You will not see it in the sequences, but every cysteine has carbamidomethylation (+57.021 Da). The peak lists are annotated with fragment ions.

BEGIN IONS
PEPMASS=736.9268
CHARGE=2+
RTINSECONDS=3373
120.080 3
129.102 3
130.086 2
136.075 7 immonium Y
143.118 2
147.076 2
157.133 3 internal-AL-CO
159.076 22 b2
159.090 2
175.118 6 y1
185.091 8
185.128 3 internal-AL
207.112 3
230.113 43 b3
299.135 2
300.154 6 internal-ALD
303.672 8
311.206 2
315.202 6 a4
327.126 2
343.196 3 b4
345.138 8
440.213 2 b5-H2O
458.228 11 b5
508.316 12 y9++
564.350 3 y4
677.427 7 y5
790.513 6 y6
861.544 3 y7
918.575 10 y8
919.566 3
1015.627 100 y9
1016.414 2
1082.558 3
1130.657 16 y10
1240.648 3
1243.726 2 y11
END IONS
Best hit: TGALDPGAILYLLR - 0.99
PTMs: none; Molecular formula: C68H113N17O19; Calculated mass: 1471.8399 Da; Observed mass: 1471.839 Da

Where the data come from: Sample: Burkholderia sp. H5.7(2011). The sample: strain: SRS-46; genome: SAMN08567954; material: cells; treatment: uranyl nitrate; dose: 1000 µM uranium; time: 1 day; medium: 4 M medium with 0.04% yeast extract. Cleaved with trypsin. Which instrument? Q Exactive.